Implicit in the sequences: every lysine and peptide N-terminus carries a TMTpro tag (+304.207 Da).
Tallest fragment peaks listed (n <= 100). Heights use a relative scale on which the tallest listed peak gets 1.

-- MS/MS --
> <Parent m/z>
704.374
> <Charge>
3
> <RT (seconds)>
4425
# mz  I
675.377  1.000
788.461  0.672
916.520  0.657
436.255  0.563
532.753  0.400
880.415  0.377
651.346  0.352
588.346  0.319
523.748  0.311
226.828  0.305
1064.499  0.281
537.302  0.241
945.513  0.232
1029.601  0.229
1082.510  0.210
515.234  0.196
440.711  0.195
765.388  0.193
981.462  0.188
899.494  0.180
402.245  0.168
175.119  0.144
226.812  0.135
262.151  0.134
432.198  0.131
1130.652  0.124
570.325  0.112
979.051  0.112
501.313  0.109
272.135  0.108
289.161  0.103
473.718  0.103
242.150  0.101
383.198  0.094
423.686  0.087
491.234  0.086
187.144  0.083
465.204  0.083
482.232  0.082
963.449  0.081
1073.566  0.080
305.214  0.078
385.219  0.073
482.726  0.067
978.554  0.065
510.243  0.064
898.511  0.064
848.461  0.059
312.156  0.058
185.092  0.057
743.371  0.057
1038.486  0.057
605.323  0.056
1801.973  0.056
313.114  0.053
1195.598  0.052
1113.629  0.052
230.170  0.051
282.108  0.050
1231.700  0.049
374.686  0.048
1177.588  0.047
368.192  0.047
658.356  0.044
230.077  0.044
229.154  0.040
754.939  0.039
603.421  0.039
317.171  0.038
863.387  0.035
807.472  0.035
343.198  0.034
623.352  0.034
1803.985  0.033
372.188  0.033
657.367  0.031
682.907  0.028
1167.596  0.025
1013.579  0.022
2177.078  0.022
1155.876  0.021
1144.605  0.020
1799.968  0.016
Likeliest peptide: MTNNDTTLQLSSVLNR
Reliability: 99%
Lower-ranked matches: nothing close
Calculated mass: 2110.1013 Da; Explained intensity: 63%; Order taken from the database: none
Marked peaks:
| m/z | ion |
|---|---|
| 175.119 | y1 |
| 230.077 | internal ND |
| 242.150 | internal LQ |
| 272.135 | y2-17 |
| 289.161 | y2 |
| 305.214 | whole tag |
| 343.198 | internal TLQ |
| 385.219 | y3-17 |
| 402.245 | y3 |
| 436.255 | b1 |
| 501.313 | y4 |
| 537.302 | b2 |
| 588.346 | y5 |
| 623.352 | a3 |
| 651.346 | b3 |
| 657.367 | y6-18 |
| 658.356 | y6-17 |
| 675.377 | y6 |
| 765.388 | b4 |
| 788.461 | y7 |
| 863.387 | b5-17 |
| 880.415 | b5 |
| 898.511 | y8-18 |
| 899.494 | y8-17 |
| 916.520 | y8 |
| 963.449 | b6-18 |
| 981.462 | b6 |
| 1029.601 | y9 |
| 1064.499 | b7-18 |
| 1082.510 | b7 |
| 1113.629 | y10-17 |
| 1130.652 | y10 |
| 1167.596 | a8 |
| 1177.588 | b8-18 |
| 1195.598 | b8 |
| 1231.700 | y11 |

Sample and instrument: The digestion used trypsin. MS/MS acquired on Orbitrap Fusion Lumos.